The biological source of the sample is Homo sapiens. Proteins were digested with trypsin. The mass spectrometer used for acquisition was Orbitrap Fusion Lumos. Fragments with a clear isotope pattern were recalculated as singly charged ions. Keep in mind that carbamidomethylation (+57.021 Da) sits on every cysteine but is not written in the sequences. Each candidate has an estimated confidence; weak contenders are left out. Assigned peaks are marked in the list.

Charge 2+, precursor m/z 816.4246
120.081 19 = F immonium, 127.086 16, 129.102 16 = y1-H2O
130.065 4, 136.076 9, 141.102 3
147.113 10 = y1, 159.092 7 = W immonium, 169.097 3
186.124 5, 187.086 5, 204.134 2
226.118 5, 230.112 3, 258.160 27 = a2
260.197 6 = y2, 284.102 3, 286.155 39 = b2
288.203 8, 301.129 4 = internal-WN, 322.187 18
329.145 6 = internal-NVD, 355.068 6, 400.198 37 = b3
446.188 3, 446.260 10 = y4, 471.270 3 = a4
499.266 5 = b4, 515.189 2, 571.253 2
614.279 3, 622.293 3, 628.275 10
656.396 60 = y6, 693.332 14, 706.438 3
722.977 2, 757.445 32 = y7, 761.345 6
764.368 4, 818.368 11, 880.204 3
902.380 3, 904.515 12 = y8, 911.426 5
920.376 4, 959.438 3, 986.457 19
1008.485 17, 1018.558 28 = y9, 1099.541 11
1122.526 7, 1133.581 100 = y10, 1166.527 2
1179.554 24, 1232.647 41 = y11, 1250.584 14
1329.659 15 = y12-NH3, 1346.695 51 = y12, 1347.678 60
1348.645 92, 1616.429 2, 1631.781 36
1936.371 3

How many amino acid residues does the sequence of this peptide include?
14 residues in total.

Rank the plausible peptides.
VWNVDNFTPIGEIK
Match probability: 99%

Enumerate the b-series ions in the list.
b2, b3 and b4.

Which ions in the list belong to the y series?
y1, y2, y4, y6, y7, y8, y9, y10, y11 and y12.

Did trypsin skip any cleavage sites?
No missed cleavages.

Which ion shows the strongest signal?
That's y10 at m/z 1133.581, in other words the last 10 residues (DNFTPIGEIK), charge 1+.